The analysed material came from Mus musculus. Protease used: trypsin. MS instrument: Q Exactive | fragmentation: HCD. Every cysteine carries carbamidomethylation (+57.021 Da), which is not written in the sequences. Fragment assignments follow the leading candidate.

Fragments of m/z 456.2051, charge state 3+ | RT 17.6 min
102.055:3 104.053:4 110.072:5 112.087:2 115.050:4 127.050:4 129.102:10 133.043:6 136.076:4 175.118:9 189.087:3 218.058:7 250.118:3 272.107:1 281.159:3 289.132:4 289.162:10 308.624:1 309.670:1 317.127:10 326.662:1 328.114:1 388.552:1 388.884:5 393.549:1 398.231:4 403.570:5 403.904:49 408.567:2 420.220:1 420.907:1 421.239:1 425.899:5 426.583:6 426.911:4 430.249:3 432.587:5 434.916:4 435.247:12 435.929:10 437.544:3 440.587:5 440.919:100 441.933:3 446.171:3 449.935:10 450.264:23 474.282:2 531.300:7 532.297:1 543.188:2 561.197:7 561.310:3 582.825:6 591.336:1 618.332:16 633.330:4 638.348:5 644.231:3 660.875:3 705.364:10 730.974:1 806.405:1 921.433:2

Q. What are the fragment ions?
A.
175.118	y1
289.162	y2
531.300	y3
618.332	y4
309.670	y4^2+
705.364	y5
806.405	y6
921.433	y7
218.058	b2
317.127	b3
446.171	b4
561.197	b5
543.188	b5-18
644.231	b6-18
133.043	a1
289.132	a3
102.055	imm. E
112.087	imm. R-17

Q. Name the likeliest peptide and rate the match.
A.
  CGVEDTSSK[+114.0429]NR: very strong, 99%